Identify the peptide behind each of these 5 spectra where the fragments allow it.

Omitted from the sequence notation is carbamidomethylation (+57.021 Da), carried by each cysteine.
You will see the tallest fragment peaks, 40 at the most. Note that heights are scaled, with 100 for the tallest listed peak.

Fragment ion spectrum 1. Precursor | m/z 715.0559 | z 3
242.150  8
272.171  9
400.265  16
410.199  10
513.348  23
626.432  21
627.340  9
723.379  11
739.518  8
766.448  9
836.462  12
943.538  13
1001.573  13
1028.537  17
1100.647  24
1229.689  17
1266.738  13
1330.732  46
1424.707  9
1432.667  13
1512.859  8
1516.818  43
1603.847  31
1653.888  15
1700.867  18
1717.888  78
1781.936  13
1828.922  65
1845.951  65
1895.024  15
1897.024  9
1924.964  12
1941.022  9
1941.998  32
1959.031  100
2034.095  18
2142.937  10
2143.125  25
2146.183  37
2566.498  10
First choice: AILQNSWTEVM[+15.9949]DLILKPR
Estimated confidence: 99%
What each peak is: 272.171 -> y(2) | 400.265 -> y(3) | 513.348 -> y(4) | 626.432 -> y(5) | 739.518 -> y(6) | 1001.573 -> y(8) | 1100.647 -> y(9) | 1229.689 -> y(10) | 1330.732 -> y(11) | 1516.818 -> y(12) | 1603.847 -> y(13) | 1717.888 -> y(14) | 1845.951 -> y(15) | 1959.031 -> y(16) | 627.340 -> b(6) | 1266.738 -> y(11)-CH4SO | 1653.888 -> y(14)-CH4SO | 1700.867 -> y(14)-NH3 | 1781.936 -> y(15)-CH4SO | 1828.922 -> y(15)-NH3 | 1895.024 -> y(16)-CH4SO | 1941.022 -> y(16)-H2O | 1941.998 -> y(16)-NH3 | 242.150 -> int. LQ

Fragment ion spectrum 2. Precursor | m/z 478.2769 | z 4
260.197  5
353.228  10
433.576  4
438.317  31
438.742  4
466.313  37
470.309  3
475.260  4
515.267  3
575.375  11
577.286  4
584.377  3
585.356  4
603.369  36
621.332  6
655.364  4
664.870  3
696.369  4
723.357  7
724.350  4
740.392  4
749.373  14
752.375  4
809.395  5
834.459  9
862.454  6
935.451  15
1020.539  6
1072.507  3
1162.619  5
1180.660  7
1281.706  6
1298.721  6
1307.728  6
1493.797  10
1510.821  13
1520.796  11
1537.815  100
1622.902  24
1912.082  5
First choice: RPVLHWSFRFPNILK
Estimated confidence: 99%
What each peak is: 260.197 -> y(2) | 584.377 -> y(5) | 1307.728 -> y(10) | 353.228 -> b(3) | 466.313 -> b(4) | 603.369 -> b(5) | 438.742 -> b(7)^2 | 475.260 -> b(11)^3 | 1537.815 -> b(12) | 585.356 -> b(5)-H2O | 1162.619 -> b(9)-NH3 | 655.364 -> b(10)-NH3^2 | 1520.796 -> b(12)-NH3 | 438.317 -> a(4) | 575.375 -> a(5) | 577.286 -> int. WSFR

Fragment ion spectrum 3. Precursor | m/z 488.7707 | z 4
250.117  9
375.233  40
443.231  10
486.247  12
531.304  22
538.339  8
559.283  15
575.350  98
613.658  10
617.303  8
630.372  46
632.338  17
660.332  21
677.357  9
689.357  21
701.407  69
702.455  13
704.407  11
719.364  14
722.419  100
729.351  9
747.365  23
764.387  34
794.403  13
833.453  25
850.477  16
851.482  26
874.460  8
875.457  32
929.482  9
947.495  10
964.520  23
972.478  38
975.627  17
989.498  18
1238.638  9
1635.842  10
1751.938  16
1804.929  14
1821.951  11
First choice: ILVVGATNRPQEIDEAAR
Estimated confidence: 40%
What each peak is: 764.387 -> y(14)^2 | 613.658 -> y(17)^3 | 575.350 -> b(11)^2 | 1635.842 -> b(15) | 1821.951 -> y(17)-NH3

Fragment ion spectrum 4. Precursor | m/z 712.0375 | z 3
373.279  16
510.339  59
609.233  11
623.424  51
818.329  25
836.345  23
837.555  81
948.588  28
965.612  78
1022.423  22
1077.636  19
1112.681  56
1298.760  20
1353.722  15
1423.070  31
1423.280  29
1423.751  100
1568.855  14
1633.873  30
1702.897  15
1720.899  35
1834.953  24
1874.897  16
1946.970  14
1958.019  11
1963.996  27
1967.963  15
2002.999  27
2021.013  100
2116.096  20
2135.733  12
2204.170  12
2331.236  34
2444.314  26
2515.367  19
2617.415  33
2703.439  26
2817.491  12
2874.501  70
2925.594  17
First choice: LGENSSM[+15.9949]TWFQTLIHLLK
Estimated confidence: 99%
What each peak is: 373.279 -> y(3) | 510.339 -> y(4) | 623.424 -> y(5) | 837.555 -> y(7) | 965.612 -> y(8) | 1112.681 -> y(9) | 1298.760 -> y(10) | 1633.873 -> y(13) | 1720.899 -> y(14) | 1834.953 -> y(15) | 1963.996 -> y(16) | 2021.013 -> y(17) | 836.345 -> b(8) | 1022.423 -> b(9) | 1874.897 -> b(16) | 948.588 -> y(8)-NH3 | 1702.897 -> y(14)-H2O | 1946.970 -> y(16)-NH3 | 2002.999 -> y(17)-H2O | 818.329 -> b(8)-H2O

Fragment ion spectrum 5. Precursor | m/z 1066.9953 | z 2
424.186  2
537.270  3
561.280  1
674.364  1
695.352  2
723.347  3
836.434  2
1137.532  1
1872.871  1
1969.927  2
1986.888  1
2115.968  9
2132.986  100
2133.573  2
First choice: YPYLWLCYNGEIYNHK
Estimated confidence: 90%
What each peak is: 561.280 -> y(4) | 674.364 -> y(5) | 1137.532 -> y(9) | 1872.871 -> y(14) | 1969.927 -> y(15) | 424.186 -> b(3) | 537.270 -> b(4) | 723.347 -> b(5) | 836.434 -> b(6) | 1986.888 -> b(15) | 695.352 -> a(5) | 2132.986 -> parent

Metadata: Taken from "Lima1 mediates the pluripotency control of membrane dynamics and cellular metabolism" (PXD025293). Species sampled: Mus musculus. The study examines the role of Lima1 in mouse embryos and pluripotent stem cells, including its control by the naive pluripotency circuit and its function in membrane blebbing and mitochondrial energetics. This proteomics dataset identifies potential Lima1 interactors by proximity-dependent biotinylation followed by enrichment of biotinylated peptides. Digestion was done with trypsin. Spectra from timsTOF Pro. Charge deconvolution was applied to those fragments whose charge was readable.